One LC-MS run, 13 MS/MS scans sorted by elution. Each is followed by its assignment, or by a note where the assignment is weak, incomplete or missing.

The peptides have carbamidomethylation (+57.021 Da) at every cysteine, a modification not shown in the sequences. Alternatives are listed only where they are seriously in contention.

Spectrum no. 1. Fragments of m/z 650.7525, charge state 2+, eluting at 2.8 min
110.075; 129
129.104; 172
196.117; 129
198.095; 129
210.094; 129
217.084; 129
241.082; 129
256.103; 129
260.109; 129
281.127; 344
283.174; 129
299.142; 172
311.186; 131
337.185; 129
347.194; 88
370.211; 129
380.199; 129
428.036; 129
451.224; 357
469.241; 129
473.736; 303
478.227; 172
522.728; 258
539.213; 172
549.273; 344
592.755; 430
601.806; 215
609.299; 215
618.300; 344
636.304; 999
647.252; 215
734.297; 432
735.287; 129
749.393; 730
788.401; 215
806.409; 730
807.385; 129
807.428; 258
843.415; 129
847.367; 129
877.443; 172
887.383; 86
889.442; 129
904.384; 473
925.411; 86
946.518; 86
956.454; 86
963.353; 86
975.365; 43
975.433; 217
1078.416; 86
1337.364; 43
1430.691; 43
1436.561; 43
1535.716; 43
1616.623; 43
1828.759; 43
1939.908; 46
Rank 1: GTS(ph)AGLSASFS(ph)R (toss-up, 40%); alternatively GT(ph)SAGLSASFS(ph)R (long shot, 30%); alternatively GTS(ph)AGLSAS(ph)FSR (long shot, 15%); alternatively GT(ph)SAGLSAS(ph)FSR (long shot, 10%)
Fragment assignments under the best match: 469.241 b6-H3PO4 | 522.728 y10-H3PO4(2+) | 549.273 y5-H3PO4 | 636.304 y6-H3PO4 | 647.252 y5 | 734.297 y6 | 749.393 y7-H3PO4 | 806.409 y8-H3PO4 | 847.367 y7 | 877.443 y9-H3PO4 | 887.383 y8-NH3 | 904.384 y8 | 975.433 y9

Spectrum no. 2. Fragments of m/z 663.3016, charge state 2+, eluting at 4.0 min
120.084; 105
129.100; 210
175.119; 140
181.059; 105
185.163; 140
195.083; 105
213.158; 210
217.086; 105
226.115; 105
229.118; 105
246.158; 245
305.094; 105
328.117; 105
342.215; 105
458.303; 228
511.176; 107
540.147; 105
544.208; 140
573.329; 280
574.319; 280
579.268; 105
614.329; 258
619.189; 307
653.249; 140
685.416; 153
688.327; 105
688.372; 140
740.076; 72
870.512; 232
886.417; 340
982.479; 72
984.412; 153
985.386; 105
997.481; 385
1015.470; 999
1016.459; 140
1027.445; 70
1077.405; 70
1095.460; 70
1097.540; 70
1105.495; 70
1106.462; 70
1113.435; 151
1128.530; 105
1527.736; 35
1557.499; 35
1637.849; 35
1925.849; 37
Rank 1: VIES(ph)EDDLVAR (near certain, 99%)
Modified residues: phosphorylation on S4; Bonds covered: 7 of 10
Fragment assignments: 175.119 y1 | 185.163 a2 | 213.158 b2 | 229.118 int DL | 246.158 y2 | 458.303 y4 | 573.329 y5 | 688.372 y6 | 886.417 y8-H3PO4 | 982.479 b9-H3PO4 | 984.412 y8 | 1015.470 y9-H3PO4 | 1113.435 y9

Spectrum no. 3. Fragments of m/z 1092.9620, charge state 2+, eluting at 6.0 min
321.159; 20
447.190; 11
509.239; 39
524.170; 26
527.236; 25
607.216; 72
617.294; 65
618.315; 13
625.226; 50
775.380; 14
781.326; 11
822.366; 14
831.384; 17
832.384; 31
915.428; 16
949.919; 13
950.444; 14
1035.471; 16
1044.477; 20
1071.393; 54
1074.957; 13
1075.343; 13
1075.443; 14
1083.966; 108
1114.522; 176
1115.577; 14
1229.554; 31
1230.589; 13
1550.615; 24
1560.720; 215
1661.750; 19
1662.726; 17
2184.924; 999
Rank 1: TSS(ph)PATPSFDPNAGGTPGSGSGR (likely, 75%); alternatively TS(ph)SPATPSFDPNAGGTPGSGSGR (long shot, 10%)
Fragment assignments under the best match: 447.190 int PSFD | 509.239 y12(2+) | 524.170 b5 | 527.236 b6-H3PO4 | 607.216 b6-H2O | 617.294 y7 | 625.226 b6 | 775.380 y9 | 822.366 y18-H2O(2+) | 831.384 y18(2+) | 832.384 y10 | 915.428 y20(2+) | 949.919 y21-H3PO4(2+) | 1071.393 b10 | 1083.966 precursor-H2O(2+) | 1114.522 y13 | 1229.554 y14 | 1550.615 b16-H2O | 1560.720 y17 | 1661.750 y18 | 2184.924 precursor

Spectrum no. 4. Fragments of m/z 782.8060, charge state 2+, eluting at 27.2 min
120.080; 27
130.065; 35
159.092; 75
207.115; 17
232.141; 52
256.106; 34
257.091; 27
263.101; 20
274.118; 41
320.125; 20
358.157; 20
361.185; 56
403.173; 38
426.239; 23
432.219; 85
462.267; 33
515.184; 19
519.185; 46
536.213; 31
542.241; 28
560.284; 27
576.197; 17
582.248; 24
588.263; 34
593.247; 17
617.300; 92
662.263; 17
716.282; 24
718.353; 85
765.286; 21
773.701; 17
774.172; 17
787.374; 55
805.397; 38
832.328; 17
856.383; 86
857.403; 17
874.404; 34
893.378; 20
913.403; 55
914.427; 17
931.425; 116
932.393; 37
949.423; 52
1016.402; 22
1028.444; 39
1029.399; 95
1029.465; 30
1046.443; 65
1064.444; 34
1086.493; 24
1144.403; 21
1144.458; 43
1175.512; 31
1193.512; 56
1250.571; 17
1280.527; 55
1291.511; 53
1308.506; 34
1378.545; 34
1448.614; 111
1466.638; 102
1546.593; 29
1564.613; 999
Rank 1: WSFDGSS(ph)TGQAEGR (likely, 70%); alternatively WSFDGS(ph)STGQAEGR (long shot, 25%)
Fragment assignments under the best match: 120.080 imm(F) | 159.092 imm(W) | 232.141 y2 | 256.106 b2-H2O | 274.118 b2 | 320.125 int FDG | 361.185 y3 | 403.173 b3-H2O | 432.219 y4 | 536.213 b4 | 560.284 y5 | 617.300 y6 | 662.263 b6-H2O | 718.353 y7 | 787.374 y8-H3PO4 | 874.404 y9-H3PO4 | 931.425 y10-H3PO4 | 1029.399 y10 | 1046.443 y11-H3PO4 | 1193.512 y12-H3PO4 | 1280.527 y13-H3PO4 | 1291.511 y12 | 1378.545 y13 | 1564.613 precursor

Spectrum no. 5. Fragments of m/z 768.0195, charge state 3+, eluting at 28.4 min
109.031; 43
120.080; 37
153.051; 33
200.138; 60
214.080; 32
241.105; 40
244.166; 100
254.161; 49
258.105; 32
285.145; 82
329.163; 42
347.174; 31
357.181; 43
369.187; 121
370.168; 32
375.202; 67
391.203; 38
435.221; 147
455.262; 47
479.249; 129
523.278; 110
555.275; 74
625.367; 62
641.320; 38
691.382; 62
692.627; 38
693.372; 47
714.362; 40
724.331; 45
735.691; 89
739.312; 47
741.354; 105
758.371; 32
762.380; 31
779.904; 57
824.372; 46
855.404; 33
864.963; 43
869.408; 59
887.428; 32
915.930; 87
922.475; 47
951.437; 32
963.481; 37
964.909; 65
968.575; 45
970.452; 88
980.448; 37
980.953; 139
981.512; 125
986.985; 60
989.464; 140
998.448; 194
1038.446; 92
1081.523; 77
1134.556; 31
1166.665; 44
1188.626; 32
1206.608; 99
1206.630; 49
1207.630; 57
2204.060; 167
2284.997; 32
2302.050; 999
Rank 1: RPDWWQEPQGVDRPSGS(ph)PK (likely, 75%); alternatively RPDWWQEPQGVDRPS(ph)GSPK (long shot, 15%)
Fragment assignments under the best match: 244.166 y2 | 254.161 b2 | 369.187 b3 | 555.275 b4 | 724.331 b5-NH3 | 741.354 b5 | 869.408 b6 | 970.452 a7 | 980.448 b7-H2O | 980.953 b17-H3PO4(2+) | 981.512 y10-H3PO4 | 998.448 b7 | 1206.630 y12-H3PO4 | 1207.630 y12-H3PO4+i | 2302.050 precursor

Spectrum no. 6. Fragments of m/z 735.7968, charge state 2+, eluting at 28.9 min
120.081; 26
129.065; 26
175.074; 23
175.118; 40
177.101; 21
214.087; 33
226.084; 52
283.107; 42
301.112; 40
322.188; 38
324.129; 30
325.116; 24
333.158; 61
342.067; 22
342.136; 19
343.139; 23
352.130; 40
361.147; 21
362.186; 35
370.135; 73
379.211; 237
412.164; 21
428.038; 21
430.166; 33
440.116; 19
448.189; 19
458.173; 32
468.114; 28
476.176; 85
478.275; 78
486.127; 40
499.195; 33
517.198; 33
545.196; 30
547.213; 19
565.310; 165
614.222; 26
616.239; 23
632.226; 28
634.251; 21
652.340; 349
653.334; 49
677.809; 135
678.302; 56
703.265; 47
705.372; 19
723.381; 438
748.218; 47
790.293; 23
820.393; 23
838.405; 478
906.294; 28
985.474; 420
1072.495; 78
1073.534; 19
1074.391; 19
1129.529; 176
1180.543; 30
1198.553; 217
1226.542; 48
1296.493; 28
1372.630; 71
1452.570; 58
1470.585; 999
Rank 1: SSS(ph)GSFDASSVGFR (very likely, 90%)
Modified residues: phosphorylation on S3; Bonds covered: 12 of 13
Fragment assignments: 120.081 imm(F) | 175.074 b2 | 175.118 y1 | 301.112 b4-H3PO4 | 322.188 y2 | 342.067 b3 | 362.186 y7(2+) | 379.211 y3 | 468.114 b5-H2O | 478.275 y4 | 486.127 b5 | 565.310 y5 | 652.340 y6 | 705.372 y7-H2O | 723.381 y7 | 748.218 b7 | 820.393 y8-H2O | 838.405 y8 | 906.294 b9 | 985.474 y9 | 1072.495 y10 | 1074.391 b11-H2O | 1129.529 y11 | 1198.553 y12-H3PO4 | 1296.493 b13 | 1470.585 precursor

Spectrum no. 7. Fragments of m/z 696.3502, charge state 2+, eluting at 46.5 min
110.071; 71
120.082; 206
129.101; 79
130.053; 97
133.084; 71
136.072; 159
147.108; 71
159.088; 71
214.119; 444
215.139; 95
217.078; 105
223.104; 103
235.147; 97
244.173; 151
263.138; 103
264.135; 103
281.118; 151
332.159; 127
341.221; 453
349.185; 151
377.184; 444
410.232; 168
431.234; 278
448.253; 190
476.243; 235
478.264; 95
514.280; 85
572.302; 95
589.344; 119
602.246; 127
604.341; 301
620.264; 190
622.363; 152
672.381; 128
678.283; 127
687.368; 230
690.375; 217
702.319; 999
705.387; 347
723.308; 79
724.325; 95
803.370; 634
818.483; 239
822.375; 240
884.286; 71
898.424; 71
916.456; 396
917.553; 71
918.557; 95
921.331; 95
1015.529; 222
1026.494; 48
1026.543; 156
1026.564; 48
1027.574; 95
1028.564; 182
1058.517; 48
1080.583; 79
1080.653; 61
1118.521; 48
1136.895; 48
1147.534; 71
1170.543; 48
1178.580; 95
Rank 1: VNYVLTPPS(ph)PPK (near certain, 99%)
Modified residues: phosphorylation on S9; Bonds covered: 6 of 11
Fragment assignments: 129.101 y1-H2O | 214.119 b2 | 215.139 int LT | 235.147 int YV-CO | 263.138 int YV | 341.221 y3 | 349.185 a3 | 377.184 b3 | 410.232 y4-H3PO4 | 448.253 a4 | 476.243 b4 | 572.302 b5-NH3 | 589.344 b5 | 604.341 y6-H3PO4 | 672.381 b6-H2O | 690.375 b6 | 702.319 y6 | 705.387 y7-H3PO4 | 803.370 y7 | 818.483 y8-H3PO4 | 916.456 y8 | 917.553 y9-H3PO4 | 1015.529 y9 | 1178.580 y10

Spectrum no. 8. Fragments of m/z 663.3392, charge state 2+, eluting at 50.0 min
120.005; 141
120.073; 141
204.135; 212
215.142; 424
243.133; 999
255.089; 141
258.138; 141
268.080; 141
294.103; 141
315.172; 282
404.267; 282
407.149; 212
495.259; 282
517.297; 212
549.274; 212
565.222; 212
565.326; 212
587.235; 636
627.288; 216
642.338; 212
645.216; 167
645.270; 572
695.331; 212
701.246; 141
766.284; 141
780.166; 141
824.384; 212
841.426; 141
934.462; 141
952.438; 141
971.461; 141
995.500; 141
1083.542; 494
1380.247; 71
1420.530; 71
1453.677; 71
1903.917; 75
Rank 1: LELEQAFYQGK (very likely, 90%)
Modified residues: none; Bonds covered: 4 of 10
Fragment assignments: 204.135 y2 | 215.142 a2 | 243.133 b2 | 315.172 y3-NH3 | 495.259 y4 | 824.384 y7-NH3 | 841.426 y7 | 952.438 y8-H2O | 1083.542 y9

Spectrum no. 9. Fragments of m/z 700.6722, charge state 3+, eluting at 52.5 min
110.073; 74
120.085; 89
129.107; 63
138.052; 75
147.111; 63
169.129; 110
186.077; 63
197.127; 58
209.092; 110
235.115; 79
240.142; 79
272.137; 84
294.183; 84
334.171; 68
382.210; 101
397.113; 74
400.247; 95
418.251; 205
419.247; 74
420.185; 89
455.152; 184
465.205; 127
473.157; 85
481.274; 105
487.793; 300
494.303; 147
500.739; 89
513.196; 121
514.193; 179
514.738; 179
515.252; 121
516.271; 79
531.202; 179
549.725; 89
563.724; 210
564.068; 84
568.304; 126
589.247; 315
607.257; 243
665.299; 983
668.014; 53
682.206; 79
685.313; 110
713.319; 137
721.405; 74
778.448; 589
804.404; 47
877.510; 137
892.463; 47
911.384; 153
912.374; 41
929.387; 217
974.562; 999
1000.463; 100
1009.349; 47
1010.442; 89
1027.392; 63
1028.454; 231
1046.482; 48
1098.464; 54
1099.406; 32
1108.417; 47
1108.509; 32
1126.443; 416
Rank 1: RDKDS(ph)ETDVPVGGAVSLFK (very likely, 85%); alternatively RDKDSET(ph)DVPVGGAVSLFK (long shot, 15%)
Modified residues: phosphorylation on S5; Bonds covered: 9 of 18
Fragment assignments under the best match: 147.111 y1 | 197.127 int VP | 272.137 b2 | 294.183 y2 | 382.210 int PVGGA | 465.205 b8-H3PO4(2+) | 487.793 y10(2+) | 494.303 y4 | 514.193 b8(2+) | 514.738 b9-H3PO4(2+) | 515.252 b4 | 563.724 b9(2+) | 668.014 precursor-H3PO4(3+) | 713.319 b6-H3PO4 | 778.448 y8 | 877.510 y9 | 929.387 b8-H3PO4 | 974.562 y10 | 1009.349 b8-H2O | 1027.392 b8 | 1028.454 b9-H3PO4 | 1108.417 b9-H2O | 1126.443 b9

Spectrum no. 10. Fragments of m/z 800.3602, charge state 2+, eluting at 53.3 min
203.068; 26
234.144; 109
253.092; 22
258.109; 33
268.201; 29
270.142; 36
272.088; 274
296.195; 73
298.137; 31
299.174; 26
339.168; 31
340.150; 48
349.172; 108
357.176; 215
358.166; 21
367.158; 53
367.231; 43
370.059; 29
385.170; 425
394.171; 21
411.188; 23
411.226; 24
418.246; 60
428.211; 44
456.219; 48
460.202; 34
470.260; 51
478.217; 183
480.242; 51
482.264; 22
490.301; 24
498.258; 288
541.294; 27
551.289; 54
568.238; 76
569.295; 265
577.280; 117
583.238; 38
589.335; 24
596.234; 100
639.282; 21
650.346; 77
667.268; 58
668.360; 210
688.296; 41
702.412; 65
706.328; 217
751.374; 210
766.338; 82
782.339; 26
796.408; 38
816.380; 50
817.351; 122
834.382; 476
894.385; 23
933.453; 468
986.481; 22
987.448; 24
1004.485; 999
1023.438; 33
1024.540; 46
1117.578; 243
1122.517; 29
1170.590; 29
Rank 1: SDS(ph)LLAVQEVEDSK (very likely, 95%)
Modified residues: phosphorylation on S3; Bonds covered: 11 of 13
Fragment assignments: 203.068 b2 | 234.144 y2 | 258.109 int QE | 272.088 b3-H3PO4 | 299.174 int AVQ | 339.168 int VQE-H2O | 349.172 y3 | 357.176 int VQE | 370.059 b3 | 385.170 b4-H3PO4 | 394.171 int S(ph)LL | 428.211 int AVQE | 460.202 y4-H2O | 478.217 y4 | 498.258 b5-H3PO4 | 568.238 a5 | 569.295 b6-H3PO4 | 577.280 y5 | 596.234 b5 | 650.346 y12-H3PO4(2+) | 667.268 b6 | 668.360 b7-H3PO4 | 706.328 y6 | 751.374 precursor-H3PO4(2+) | 766.338 b7 | 796.408 b8-H3PO4 | 816.380 y7-H2O | 817.351 y7-NH3 | 834.382 y7 | 894.385 b8 | 933.453 y8 | 986.481 y9-H2O | 987.448 y9-NH3 | 1004.485 y9 | 1023.438 b9 | 1024.540 b10-H3PO4 | 1117.578 y10 | 1122.517 b10

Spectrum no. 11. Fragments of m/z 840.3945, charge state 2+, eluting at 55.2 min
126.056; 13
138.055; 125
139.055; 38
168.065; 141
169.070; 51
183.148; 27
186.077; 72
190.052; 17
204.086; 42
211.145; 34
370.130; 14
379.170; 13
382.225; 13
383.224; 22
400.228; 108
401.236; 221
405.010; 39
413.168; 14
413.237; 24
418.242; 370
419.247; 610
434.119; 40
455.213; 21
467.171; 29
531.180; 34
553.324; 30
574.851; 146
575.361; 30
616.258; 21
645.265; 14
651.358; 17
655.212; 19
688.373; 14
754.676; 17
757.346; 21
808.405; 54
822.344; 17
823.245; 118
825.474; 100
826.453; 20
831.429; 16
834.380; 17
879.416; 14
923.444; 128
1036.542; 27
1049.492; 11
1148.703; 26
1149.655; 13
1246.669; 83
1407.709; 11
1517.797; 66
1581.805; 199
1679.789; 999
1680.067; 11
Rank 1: (ac)-M(ox)EDPLLPTGS(ph)GLRR (toss-up, 60%); alternatively (ac)-M(ox)EDPLLPT(ph)GSGLRR (long shot, 30%)
Fragment assignments under the best match: 190.052 b1 | 413.237 y8-H3PO4(2+) | 434.119 b3 | 531.180 b4 | 574.851 y11-H3PO4(2+) | 757.346 b6 | 825.474 y8-H3PO4 | 923.444 y8 | 1036.542 y9 | 1148.703 y11-H3PO4 | 1246.669 y11 | 1407.709 b13-H3PO4 | 1679.789 precursor

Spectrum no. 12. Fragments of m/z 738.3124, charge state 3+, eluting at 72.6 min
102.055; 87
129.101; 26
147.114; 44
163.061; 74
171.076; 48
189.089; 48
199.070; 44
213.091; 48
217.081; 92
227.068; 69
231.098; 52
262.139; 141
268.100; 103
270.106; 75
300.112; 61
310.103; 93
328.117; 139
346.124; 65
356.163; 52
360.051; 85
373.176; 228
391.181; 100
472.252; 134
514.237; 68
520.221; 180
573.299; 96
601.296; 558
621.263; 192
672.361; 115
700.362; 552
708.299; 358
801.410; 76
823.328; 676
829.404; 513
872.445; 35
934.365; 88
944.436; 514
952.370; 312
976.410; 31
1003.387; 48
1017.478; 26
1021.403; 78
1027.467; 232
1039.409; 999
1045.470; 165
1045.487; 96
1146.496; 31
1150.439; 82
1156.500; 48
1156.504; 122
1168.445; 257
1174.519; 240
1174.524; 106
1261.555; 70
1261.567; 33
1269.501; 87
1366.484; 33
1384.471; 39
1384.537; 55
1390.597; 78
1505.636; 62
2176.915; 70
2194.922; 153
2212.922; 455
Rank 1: SREVEVEDTESEDSTEEDK (near certain, 99%)
Modified residues: none; Bonds covered: 16 of 18
Fragment assignments: 102.055 imm(E) | 129.101 y1-H2O | 147.114 y1 | 171.076 int ST-H2O | 189.089 int ST | 199.070 int DT-H2O | 217.081 int DT | 231.098 int TE | 262.139 y2 | 346.124 int EDT | 356.163 b3-NH3 | 373.176 b3 | 391.181 y3 | 472.252 b4 | 514.237 b9-H2O(2+) | 520.221 y4 | 573.299 a5 | 601.296 b5 | 621.263 y5 | 700.362 b6 | 708.299 y6 | 801.410 a7 | 823.328 y7 | 829.404 b7 | 934.365 y8-H2O | 944.436 b8 | 952.370 y8 | 976.410 b17(2+) | 1017.478 a9 | 1021.403 y9-H2O | 1027.467 b9-H2O | 1039.409 y9 | 1045.487 b9 | 1150.439 y10-H2O | 1156.504 b10-H2O | 1168.445 y10 | 1174.524 b10 | 1261.555 b11 | 1269.501 y11 | 1384.537 y12 | 1390.597 b12 | 1505.636 b13 | 2212.922 precursor

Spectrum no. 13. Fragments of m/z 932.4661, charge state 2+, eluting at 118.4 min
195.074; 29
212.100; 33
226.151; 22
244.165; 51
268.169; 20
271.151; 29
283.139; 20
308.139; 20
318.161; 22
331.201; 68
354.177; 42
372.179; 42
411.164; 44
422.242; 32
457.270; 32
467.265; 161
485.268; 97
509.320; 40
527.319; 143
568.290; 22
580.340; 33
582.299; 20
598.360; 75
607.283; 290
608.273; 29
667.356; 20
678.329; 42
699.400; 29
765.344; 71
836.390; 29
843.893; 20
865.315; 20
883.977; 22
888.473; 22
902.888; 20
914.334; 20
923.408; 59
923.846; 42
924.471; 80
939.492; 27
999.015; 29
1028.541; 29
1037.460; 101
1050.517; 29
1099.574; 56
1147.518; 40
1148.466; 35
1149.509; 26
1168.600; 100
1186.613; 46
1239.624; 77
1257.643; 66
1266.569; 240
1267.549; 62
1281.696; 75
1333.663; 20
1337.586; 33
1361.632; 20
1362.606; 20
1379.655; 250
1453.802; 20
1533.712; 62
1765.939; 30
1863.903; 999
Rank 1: AAQTIITQNSASAPVS(ph)PK (near certain, 99%)
Modified residues: phosphorylation on S16; Bonds covered: 11 of 17
Fragment assignments: 244.165 y2 | 354.177 b4-H2O | 411.164 y3 | 467.265 b5-H2O | 485.268 b5 | 580.340 b6-H2O | 598.360 b6 | 607.283 y5 | 678.329 y6 | 699.400 b7 | 765.344 y7 | 836.390 y8 | 923.408 y9 | 924.471 b9-NH3 | 939.492 y10-H3PO4 | 1028.541 b10 | 1037.460 y10 | 1099.574 b11 | 1147.518 y11-H2O | 1168.600 b12-H2O | 1186.613 b12 | 1239.624 b13-H2O | 1257.643 b13 | 1266.569 y12 | 1281.696 y13-H3PO4 | 1361.632 y13-H2O | 1362.606 y13-NH3 | 1379.655 y13

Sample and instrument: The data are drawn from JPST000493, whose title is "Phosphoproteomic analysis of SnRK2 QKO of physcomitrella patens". Sample conditions: organism: Physcomitrella patens. Proteolysis: trypsin. Instrument = TripleTOF 5600.